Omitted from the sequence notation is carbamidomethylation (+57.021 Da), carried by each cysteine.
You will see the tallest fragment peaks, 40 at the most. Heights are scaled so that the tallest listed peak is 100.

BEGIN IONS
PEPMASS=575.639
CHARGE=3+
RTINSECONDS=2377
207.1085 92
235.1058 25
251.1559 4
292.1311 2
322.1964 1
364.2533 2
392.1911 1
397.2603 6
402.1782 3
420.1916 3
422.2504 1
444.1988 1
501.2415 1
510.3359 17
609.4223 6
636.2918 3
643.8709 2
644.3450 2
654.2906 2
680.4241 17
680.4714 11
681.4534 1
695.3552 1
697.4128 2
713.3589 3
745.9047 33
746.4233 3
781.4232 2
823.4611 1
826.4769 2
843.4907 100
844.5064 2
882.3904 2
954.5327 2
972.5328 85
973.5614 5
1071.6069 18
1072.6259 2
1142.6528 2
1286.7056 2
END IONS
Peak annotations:
397.2603	y3+ +HLK
510.3359	y4+ +L
609.4223	y5+ +V
680.4241	y6+ +A
843.4907	y7+ +Y
422.2504	y7++
972.5328	y8+ +E
1071.6069	y9+ +V
1142.6528	y10+ +A
1286.7056	y12+ +GS
643.8709	y12++
745.9047	y14++ +GF
781.4232	y15++ +A
235.1058	b2+ +YA
292.1311	b3+ +G
654.2906	b7+
882.3904	b9+ +VE
826.4769	y7-NH3+
954.5327	y8-H2O+
636.2918	b7-H2O+
207.1085	a2+
844.5064	y7+ 13C
1072.6259	y9+ 13C
Possible peptides:
* YAGFGSAVEYAVLHLK - 0.99
Modified residues: none
Molecular formula: C82H121N19O22
Cleavages seen: 12 of 15
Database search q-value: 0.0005
From protein: Carbonic anhydrase (COLO4_28984, A0A1R3HH53)
Location: 135-150

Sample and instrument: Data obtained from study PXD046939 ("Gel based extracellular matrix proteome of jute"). Sample organism: Corchorus olitorius. Experimental condition: strain: O-4; material: seedling. Cleavage enzyme: trypsin. Mass spectrometer used: TripleTOF 6600.